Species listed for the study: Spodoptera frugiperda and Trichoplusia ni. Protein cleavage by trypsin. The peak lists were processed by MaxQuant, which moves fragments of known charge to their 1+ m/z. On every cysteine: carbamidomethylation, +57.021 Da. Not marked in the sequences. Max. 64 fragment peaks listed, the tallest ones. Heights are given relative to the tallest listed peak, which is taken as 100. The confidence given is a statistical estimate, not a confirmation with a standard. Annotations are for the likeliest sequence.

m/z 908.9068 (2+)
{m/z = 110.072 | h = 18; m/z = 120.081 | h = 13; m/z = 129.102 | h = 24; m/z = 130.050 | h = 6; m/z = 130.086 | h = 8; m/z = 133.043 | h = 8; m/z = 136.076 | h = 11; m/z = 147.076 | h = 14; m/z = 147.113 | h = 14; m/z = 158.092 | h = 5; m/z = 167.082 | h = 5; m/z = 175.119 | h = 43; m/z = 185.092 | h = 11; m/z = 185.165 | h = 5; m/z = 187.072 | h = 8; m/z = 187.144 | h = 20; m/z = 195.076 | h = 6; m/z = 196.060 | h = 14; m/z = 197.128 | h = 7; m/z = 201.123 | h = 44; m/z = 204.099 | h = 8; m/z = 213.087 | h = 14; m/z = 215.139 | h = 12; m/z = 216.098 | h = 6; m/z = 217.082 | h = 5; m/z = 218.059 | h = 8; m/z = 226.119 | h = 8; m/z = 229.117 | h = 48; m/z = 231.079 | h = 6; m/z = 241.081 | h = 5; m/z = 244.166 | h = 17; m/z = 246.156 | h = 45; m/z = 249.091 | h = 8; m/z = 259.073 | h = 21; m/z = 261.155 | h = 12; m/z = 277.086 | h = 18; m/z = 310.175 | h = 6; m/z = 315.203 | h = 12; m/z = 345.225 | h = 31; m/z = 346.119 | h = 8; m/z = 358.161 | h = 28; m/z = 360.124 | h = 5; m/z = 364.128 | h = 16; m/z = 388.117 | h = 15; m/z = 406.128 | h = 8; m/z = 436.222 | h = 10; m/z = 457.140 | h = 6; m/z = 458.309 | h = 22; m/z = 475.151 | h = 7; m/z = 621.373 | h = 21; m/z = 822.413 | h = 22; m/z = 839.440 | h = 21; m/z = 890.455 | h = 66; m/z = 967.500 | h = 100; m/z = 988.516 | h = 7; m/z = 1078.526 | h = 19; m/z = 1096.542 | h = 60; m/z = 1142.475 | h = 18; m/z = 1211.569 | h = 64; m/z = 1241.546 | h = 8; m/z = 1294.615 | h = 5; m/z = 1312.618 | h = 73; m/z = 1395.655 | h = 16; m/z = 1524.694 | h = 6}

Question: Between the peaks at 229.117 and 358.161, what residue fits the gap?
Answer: Taking the difference yields 129.044, in agreement with glutamate (E), residue mass 129.043.

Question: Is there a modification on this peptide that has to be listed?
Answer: Yes. The peptide carries the following: oxidation on M4 and dioxidation on W10.

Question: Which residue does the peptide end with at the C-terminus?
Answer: Arginine, symbol R.

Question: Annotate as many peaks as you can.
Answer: 175.119: y1, 246.156: y2, 345.225: y3, 458.309: y4, 621.373: y5, 839.440: y6, 967.500: y8, 1096.542: y9, 1211.569: y10, 1312.618: y11, 229.117: b2, 358.161: b3, 158.092: y1-NH3, 822.413: y6-NH3, 1078.526: y9-H2O, 1294.615: y11-H2O, 1395.655: y12-CH4SO, 1524.694: y13-CH4SO, 201.123: a2, 187.072: int EG, 217.082: int TD, 231.079: int M[+15.9949]T-H2O, 249.091: int M[+15.9949]T, 259.073: int EM[+15.9949]-H2O, 277.086: int EM[+15.9949], 388.117: int EEM[+15.9949]-H2O, 406.128: int EEM[+15.9949], 136.076: immonium Y

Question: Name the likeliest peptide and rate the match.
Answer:
1. VEEM[+15.9949]TDEGAW[+31.9898]YLVAR 90%

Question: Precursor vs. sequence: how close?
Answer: The calculated m/z is 908.9065, so the error is +0.3 ppm.

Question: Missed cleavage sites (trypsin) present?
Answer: Missed sites: 0.

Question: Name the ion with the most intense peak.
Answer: m/z 967.500: y8, the last 8 residues (GAWYLVAR), charge 1+.

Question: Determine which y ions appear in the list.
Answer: y1, y2, y3, y4, y5, y6, y8, y9, y10 and y11.